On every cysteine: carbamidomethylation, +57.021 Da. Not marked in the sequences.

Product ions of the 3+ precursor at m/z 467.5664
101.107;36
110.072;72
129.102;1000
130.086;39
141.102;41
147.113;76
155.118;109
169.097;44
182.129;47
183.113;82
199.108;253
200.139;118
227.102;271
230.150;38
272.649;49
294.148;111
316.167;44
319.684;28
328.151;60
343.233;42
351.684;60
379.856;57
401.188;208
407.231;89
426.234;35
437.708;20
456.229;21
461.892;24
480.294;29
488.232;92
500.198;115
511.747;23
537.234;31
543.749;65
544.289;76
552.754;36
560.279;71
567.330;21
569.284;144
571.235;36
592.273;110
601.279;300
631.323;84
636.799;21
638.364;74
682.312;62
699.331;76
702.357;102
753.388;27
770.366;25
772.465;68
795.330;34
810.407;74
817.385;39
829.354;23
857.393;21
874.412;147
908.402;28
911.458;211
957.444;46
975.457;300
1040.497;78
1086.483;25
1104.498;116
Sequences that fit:
1. KAPETGDASHLM(ox)K | 99%
Elemental formula: C58H97N17O21S
Precursor mass error: +0.6 ppm
Matched intensity: 91%
Bonds covered: 12 of 12
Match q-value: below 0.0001
Protein match: Alcohol dehydrogenase-like N-terminal domain-containing protein (SMACR_05859, A0A8S8ZFX1)
Location: 29-41
Organism: Sordaria macrospora
Peptide ends: one end was not made by the enzyme
Interpreted peaks:
101.107;36 = a1
110.072;72 = immonium H
129.102;1000 = y1-18
130.086;39 = y1-17
141.102;41 = int. AP-28
147.113;76 = y1
155.118;109 = ?
169.097;44 = int. AP
182.129;47 = b2-18
183.113;82 = b2-17
199.108;253 = int. PE-28
200.139;118 = b2
227.102;271 = int. PE
230.150;38 = y2-64
272.649;49 = y4(2+)
294.148;111 = y2
316.167;44 = y5(2+)
319.684;28 = y6-64(2+)
328.151;60 = int. PET
343.233;42 = y3-64
351.684;60 = y6(2+)
379.856;57 = ?
401.188;208 = y11(3+)
407.231;89 = y3
426.234;35 = b4
437.708;20 = y8(2+)
456.229;21 = y9-64(2+)
461.892;24 = prec-17(3+)
480.294;29 = y4-64
488.232;92 = y9(2+)
500.198;115 = int. PETGD
511.747;23 = ?
537.234;31 = ?
543.749;65 = y10-18(2+)
544.289;76 = y4
552.754;36 = y10(2+)
560.279;71 = ?
567.330;21 = ?
569.284;144 = y11-64(2+)
571.235;36 = int. PETGDA
592.273;110 = y11-18(2+)
601.279;300 = y11(2+)
631.323;84 = y5
636.799;21 = y12(2+)
638.364;74 = y6-64
682.312;62 = ?
699.331;76 = b7
702.357;102 = y6
753.388;27 = y7-64
770.366;25 = b8
772.465;68 = ?
795.330;34 = ?
810.407;74 = y8-64
817.385;39 = y7
829.354;23 = ?
857.393;21 = b9
874.412;147 = y8
908.402;28 = ?
911.458;211 = y9-64
957.444;46 = y9-18
975.457;300 = y9
1040.497;78 = y10-64
1086.483;25 = y10-18
1104.498;116 = y10

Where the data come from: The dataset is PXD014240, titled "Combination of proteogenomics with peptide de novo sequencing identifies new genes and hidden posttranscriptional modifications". This sample is of Sordaria macrospora origin. Experimental condition: strain: R19027 (wild type); genotype: wild type; genome: PRJNA391581; material: mycelium; time: 7 days; medium: BMM liquid medium; method: trypsin digestion, pH 8. Proteins were subjected to digestion with trypsin.